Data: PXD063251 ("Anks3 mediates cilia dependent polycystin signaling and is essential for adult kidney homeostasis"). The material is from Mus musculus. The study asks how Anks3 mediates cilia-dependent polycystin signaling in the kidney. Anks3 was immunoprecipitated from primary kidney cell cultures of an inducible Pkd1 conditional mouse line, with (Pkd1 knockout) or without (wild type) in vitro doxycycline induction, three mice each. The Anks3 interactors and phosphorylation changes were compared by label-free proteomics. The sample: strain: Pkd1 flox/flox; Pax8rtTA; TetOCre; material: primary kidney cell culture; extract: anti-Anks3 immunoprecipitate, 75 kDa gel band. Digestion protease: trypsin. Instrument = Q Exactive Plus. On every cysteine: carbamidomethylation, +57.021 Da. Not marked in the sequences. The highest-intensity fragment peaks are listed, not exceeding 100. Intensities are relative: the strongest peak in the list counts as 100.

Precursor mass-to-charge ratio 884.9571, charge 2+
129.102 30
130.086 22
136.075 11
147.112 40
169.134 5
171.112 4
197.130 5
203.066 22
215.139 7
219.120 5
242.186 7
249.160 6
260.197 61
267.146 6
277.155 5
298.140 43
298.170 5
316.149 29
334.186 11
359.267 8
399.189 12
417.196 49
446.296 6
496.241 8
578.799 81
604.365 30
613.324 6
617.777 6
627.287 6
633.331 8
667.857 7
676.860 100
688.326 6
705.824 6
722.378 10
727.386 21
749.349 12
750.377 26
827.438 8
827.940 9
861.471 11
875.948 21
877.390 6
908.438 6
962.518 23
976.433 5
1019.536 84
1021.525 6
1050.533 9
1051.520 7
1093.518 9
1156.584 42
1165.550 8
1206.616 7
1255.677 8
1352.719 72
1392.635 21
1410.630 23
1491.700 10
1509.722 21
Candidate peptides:
1. DSLTPVHGTAADSASVLK (confidence 0.99)
Modifications: none; Calculated mass: 1767.9003 Da; Precursor error: -0.4 ppm; Bond coverage: 15 of 17; Source protein: Band 4.1-like protein 5 (Epb41l5, Q8BGS1); Protein positions: 610-627; Taxon: Mus musculus; Observed mass: 1767.900 Da; Residues whose order the peaks leave open: S13-A14
Annotation: 129.102 y1-H2O, 130.086 y1-NH3, 147.112 y1, 169.134 internal-PV-CO, 197.130 internal-PV, 203.066 b2, 215.139 internal-LT, 242.186 y2-H2O, 260.197 y2, 298.140 b3-H2O, 316.149 b3, 334.186 internal-PVH, 359.267 y3, 399.189 b4-H2O, 417.196 b4, 446.296 y4, 496.241 b5-H2O, 578.799 y12++, 604.365 y6, 613.324 b6, 617.777 b13-H2O++, 667.857 y14-H2O++, 676.860 y14++, 705.824 b15++, 722.378 a7, 727.386 y15++, 750.377 b7, 827.438 y17++, 827.940 y17++ isotope, 861.471 y9, 875.948 precursor-H2O++, 908.438 b9, 962.518 y10, 1019.536 y11, 1050.533 b11, 1156.584 y12, 1165.550 b12, 1255.677 y13, 1352.719 y14, 1392.635 b15-H2O, 1410.630 b15, 1491.700 b16-H2O, 1509.722 b16